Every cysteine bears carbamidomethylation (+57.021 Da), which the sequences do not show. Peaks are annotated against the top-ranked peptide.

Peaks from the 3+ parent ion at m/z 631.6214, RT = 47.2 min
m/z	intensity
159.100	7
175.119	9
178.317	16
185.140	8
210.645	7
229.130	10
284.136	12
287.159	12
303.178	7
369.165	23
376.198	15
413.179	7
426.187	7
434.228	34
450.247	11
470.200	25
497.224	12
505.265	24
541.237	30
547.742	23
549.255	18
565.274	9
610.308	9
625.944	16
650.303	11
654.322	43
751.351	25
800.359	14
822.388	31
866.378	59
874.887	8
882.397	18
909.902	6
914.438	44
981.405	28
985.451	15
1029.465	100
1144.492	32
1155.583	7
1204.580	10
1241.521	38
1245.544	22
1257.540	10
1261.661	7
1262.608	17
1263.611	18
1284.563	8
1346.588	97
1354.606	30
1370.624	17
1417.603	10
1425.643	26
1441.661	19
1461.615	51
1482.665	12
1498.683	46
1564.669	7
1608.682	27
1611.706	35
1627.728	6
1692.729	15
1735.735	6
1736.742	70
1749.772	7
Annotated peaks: y1 at 175.119; y2 at 303.178; y3 at 450.247; y4 at 565.274; y15++ at 882.397; z1 at 159.100; z2 at 287.159; z3 at 434.228; z4 at 549.255; z5 at 650.303; z6 at 751.351; b7 at 800.359; c2 at 284.136; c3 at 413.179; c4 at 470.200; c5 at 541.237; c6 at 654.322; c8 at 914.438; c9 at 1029.465; prec-NH3+++ at 625.944
Likeliest peptide: EHEGAIYPDNTTDFQR
Chance of being right: 0.99
PTMs: none
Formula: C81H117N23O30
Calculated monoisotopic mass: 1891.8337 Da
Mass error: +4.6 ppm
Backbone bonds with an ion: 15 of 15
Taxon: Homo sapiens
Residues whose order the peaks leave open: none

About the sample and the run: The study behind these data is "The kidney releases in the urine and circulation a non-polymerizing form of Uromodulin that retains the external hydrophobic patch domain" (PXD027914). Species: Homo sapiens. Conditions of this sample: method: Orbitrap Fusion Lumos, trypsin digest, EThcD. Digested with trypsin. Fragment ions were generated by EThcD.